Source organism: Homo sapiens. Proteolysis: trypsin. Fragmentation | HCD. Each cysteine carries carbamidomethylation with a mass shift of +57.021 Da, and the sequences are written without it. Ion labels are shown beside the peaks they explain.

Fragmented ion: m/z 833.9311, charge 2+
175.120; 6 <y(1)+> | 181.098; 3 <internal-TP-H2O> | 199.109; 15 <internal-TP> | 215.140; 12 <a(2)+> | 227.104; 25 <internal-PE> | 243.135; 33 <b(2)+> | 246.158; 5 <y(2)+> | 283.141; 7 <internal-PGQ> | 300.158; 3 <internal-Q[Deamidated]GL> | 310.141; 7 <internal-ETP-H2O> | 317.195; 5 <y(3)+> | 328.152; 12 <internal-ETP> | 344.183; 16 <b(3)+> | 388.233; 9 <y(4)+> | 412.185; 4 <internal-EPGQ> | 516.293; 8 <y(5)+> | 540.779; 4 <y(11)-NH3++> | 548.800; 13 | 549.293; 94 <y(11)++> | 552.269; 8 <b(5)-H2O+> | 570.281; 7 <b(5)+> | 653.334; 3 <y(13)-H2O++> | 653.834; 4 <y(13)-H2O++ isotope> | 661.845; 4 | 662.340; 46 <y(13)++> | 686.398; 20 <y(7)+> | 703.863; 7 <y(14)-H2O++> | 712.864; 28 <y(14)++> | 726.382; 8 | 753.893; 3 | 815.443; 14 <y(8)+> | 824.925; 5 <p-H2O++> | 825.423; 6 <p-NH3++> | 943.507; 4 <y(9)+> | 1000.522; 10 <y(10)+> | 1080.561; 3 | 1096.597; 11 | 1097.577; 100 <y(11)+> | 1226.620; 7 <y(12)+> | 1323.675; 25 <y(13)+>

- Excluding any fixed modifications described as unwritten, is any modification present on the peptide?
  Yes: deamidation on Q9.

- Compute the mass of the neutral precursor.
  The calculation (m/z − 1.00728) × 2 returns 1665.848 Da.

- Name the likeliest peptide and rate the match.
  LETPEPGQQ[Deamidated]GLQAAAR (0.98)

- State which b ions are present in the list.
  b2, b3 and b5.